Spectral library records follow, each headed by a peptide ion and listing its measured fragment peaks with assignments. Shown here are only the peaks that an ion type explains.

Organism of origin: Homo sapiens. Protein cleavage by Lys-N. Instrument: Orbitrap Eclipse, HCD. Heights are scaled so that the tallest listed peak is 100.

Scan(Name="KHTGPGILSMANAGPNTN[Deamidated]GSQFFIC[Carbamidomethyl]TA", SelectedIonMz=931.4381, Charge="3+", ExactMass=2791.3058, data={120.080: (100, "imm. F"), 133.043: (17, "imm. C(cam)"), 173.092: (9, "y2-H2O"), 191.102: (41, "y2"), 234.091: (15, "internal C[Carbamidomethyl]T-CO"), 262.085: (27, "internal C[Carbamidomethyl]T"), 274.122: (10, "internal IC[Carbamidomethyl]"), 333.122: (13, "y3-H2O"), 351.132: (43, "y3"), 421.189: (6, "internal FIC[Carbamidomethyl]"), 547.293: (7, "b11²⁺"), 639.831: (15, "b13²⁺"), 668.345: (11, "b14²⁺"), 691.382: (15, "b7"), 804.474: (7, "b8"), 824.421: (7, "b17²⁺"), 881.931: (8, "b18²⁺"), 910.445: (10, "b19²⁺"), 944.953: (16, "b20-H2O²⁺"), 953.969: (11, "b20²⁺"), 1008.978: (16, "b21-H2O²⁺"), 1009.475: (24, "b21-NH3²⁺"), 1017.985: (56, "b21²⁺"), 1082.532: (7, "b22-H2O²⁺"), 1083.001: (22, "b22-NH3²⁺"), 1091.523: (64, "b22²⁺"), 1093.597: (11, "b11"), 1156.049: (9, "b23-H2O²⁺"), 1156.545: (15, "b23-NH3²⁺"), 1165.055: (37, "b23²⁺"), 1207.605: (14, "b12"), 1278.661: (23, "b13"), 1335.695: (17, "b14")})
ID confidence: 0.95

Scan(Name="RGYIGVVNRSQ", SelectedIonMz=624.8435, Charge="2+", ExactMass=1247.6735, data={130.050: (3, "y1-NH3"), 147.077: (5, "y1"), 197.103: (3, "b2-NH3"), 234.108: (5, "y2"), 487.222: (3, "y4-NH3"), 490.273: (5, "b4"), 508.291: (19, "b9²⁺"), 551.808: (10, "b10²⁺"), 603.320: (5, "y5"), 615.838: (13, "precursor-H2O²⁺"), 616.329: (100, "precursor-NH3²⁺"), 618.368: (4, "a6"), 629.339: (4, "b6-NH3"), 646.363: (13, "b6"), 745.435: (11, "b7"), 759.406: (12, "y7"), 859.480: (6, "b8"), 872.496: (4, "y8"), 998.547: (6, "b9-NH3"), 1035.555: (4, "y9"), 1092.574: (12, "y10")})
ID confidence: 0.99

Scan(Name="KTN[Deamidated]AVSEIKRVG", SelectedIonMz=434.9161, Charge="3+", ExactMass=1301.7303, data={221.643: (9, "y4-NH3²⁺"), 270.108: (9, "internal TN[Deamidated]A-H2O"), 286.697: (23, "y5²⁺"), 288.119: (35, "internal TN[Deamidated]A"), 394.736: (25, "y7²⁺"), 428.910: (14, "precursor-H2O³⁺"), 429.243: (28, "precursor-NH3³⁺"), 459.304: (36, "y4"), 479.789: (25, "y9²⁺"), 515.281: (14, "b5"), 537.300: (23, "y10²⁺"), 572.388: (36, "y5"), 587.823: (62, "y11²⁺"), 701.427: (19, "y6"), 788.461: (100, "y7"), 887.528: (20, "y8")})
ID confidence: 0.98